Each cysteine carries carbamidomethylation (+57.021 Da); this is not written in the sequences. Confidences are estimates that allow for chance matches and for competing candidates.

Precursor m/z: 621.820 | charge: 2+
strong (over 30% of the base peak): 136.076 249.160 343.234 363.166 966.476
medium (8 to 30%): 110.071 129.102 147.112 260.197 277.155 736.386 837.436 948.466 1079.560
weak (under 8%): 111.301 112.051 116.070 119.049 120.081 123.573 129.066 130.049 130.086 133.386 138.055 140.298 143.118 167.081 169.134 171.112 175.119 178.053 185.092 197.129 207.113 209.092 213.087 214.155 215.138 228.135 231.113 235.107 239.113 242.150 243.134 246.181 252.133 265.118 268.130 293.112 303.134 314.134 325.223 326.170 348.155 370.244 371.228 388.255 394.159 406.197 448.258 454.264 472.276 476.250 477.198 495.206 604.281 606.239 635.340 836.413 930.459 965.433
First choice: YLETTYEPVK, high, 99%
Modifications: none; Molecular formula: C58H87N11O19; Calculated monoisotopic mass: 1241.6180 Da; Backbone bonds with an ion: 9 of 9; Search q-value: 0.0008; Measured neutral mass: 1241.625 Da
Ions assigned: y(1)-H2O at 129.102, y(1)-NH3 at 130.086, imm. Y at 136.076, y(1) at 147.112, int. PV-CO at 169.134, int. PV at 197.129, int. LE-CO at 215.138, int. LE at 243.134, y(2) at 246.181, a(2) at 249.160, int. TY at 265.118, b(2) at 277.155, int. YE at 293.112, y(3)-H2O at 325.223, int. EPV at 326.170, y(3) at 343.234, int. TYE at 394.159, b(3) at 406.197, y(4)-H2O at 454.264, y(4) at 472.276, int. ETTY at 495.206, y(5) at 635.340, y(6) at 736.386, y(7) at 837.436, y(8)-H2O at 948.466, y(8) at 966.476, y(9) at 1079.560

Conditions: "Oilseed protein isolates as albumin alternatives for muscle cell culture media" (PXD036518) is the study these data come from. Conditions of this sample: organism: Brassica napus; material: rapeseed protein isolate; extract: alkaline extraction, acid precipitation, soluble at pH 7.2, ultrafiltration 3 kDa. The protease used was trypsin. Acquisition details: instrument Orbitrap Exploris 480, fragmentation HCD.